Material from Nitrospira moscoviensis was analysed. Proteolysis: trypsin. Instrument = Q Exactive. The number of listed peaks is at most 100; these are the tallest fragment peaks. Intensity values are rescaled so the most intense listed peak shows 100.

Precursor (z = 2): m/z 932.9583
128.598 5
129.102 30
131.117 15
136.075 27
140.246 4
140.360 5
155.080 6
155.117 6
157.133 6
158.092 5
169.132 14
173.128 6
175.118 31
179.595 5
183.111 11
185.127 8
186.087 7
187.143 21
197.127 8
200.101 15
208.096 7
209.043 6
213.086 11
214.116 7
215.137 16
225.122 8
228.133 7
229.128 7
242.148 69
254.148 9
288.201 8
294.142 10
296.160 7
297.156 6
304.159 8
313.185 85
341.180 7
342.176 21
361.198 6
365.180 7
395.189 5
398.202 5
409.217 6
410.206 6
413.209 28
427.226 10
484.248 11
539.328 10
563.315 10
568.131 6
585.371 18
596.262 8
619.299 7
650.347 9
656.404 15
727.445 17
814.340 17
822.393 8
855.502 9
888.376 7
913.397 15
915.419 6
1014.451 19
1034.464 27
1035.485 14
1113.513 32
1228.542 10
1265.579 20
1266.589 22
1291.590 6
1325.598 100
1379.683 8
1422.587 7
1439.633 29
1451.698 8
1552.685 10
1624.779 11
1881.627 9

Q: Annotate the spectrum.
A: y1 at 175.118, y2 at 304.159, y4 at 596.262, y6 at 814.340, y7 at 913.397, y8 at 1014.451, y9 at 1113.513, y10 at 1228.542, y11 at 1325.598, y12 at 1439.633, b2 at 242.148, b3 at 313.185, y1-NH3 at 158.092, b2-NH3 at 225.122, b3-NH3 at 296.160, AL-CO internal at 157.133, AL internal at 185.127, QA internal at 200.101, PD internal at 213.086, LN internal at 228.133, QALN internal at 427.226, immonium Y at 136.075

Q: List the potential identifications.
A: IQALNPDVTVSMYEER
Match confidence: 0.99

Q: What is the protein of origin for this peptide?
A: Molybdopterin-synthase adenylyltransferase (thiF, A0A0K2GCY6), residues 93 to 108.

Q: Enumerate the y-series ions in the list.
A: y1, y2, y4, y6, y7, y8, y9, y10, y11 and y12.